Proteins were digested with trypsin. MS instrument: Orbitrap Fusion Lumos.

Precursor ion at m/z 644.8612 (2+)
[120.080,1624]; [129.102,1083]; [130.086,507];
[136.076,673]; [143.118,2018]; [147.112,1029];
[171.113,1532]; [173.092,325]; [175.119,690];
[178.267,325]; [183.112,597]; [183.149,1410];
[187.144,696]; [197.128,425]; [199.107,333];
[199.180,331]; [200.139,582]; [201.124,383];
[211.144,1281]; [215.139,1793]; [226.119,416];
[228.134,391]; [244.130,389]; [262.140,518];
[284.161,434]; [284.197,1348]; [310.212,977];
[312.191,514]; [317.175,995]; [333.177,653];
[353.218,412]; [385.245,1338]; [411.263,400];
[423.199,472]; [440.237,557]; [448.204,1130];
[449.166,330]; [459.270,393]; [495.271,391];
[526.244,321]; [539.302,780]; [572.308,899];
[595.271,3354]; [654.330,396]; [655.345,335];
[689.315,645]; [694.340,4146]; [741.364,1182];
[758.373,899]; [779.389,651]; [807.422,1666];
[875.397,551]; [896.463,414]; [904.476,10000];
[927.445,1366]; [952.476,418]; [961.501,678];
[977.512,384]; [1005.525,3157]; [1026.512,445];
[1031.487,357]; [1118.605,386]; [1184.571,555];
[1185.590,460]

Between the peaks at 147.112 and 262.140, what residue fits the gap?
Subtraction gives 115.028, which matches the residue mass of aspartate (D) (115.027).

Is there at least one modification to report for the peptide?
No, none to report.

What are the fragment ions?
mz,ion
904.476,y8
694.340,y6
595.271,y5
1005.525,y9
143.118,a2
215.139,int(IT)
807.422,y7
120.080,immonium F
171.113,b2
183.149,int(PI-CO)
284.197,b3
385.245,b4
211.144,int(PI)
448.204,y4
129.102,y1-H2O
147.112,y1
310.212,int(PIV)
572.308,int(PIVFD)
187.144,int(IT-CO)
333.177,y3
262.140,y2
312.191,int(ITP)
130.086,y1-NH3
197.128,int(IT-H2O)
411.263,int(TPIV)
244.130,y2-H2O
1118.605,y10
199.107,int(TP)
449.166,int(FDAD)

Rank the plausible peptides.
GLITPIVFDADK
Conf.: 0.99
Alternatives: none in contention

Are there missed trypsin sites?
None present.

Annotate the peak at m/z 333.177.
m/z 333.177 is identified as y3, representing the last 3 residues (ADK), charge 1+.